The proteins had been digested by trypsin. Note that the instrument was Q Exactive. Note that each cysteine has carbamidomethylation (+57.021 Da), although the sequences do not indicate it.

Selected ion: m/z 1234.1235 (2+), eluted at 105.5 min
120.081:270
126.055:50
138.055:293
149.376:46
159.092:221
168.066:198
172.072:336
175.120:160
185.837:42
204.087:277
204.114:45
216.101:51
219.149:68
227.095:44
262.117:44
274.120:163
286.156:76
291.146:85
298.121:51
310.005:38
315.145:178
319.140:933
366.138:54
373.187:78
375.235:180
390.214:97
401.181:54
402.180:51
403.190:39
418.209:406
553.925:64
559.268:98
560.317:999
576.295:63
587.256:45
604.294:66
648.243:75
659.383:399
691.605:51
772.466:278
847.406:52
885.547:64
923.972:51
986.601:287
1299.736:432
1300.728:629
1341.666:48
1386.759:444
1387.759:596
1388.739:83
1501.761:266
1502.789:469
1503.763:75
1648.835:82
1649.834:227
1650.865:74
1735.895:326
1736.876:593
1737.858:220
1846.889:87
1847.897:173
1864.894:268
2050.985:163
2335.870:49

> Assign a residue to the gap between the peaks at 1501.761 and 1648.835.
Difference 147.074, in line with phenylalanine (F) (residue mass 147.068).

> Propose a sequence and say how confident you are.
GNFVWQSFDSPTDTLLVGQSLR, very high, 99%

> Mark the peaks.
560.317: y5 | 319.140: b3 | 1387.759: y13+i | 1386.759: y13 | 1299.736: y12 | 418.209: b4 | 659.383: y6 | 172.072: b2 | 1735.895: y16 | 986.601: y9 | 772.466: y7 | 120.081: imm(F) | 1501.761: y14 | 159.092: imm(W) | 375.235: y3 | 315.145: internal-WQ | 1847.897: y17-NH3+i | 175.120: y1 | 390.214: a4 | 1846.889: y17-NH3 | 291.146: a3 | 1648.835: y15 | 286.156: internal-VW | 604.294: b5 | 885.547: y8 | 576.295: a5 | 401.181: b4-NH3 | 402.180: internal-WQS | 923.972: y17-NH3²⁺ | 587.256: b5-NH3 | 262.117: internal-NF

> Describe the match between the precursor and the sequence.
The computed m/z is 1234.1162; the error is therefore +5.9 ppm.

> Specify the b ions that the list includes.
b2, b3, b4 and b5.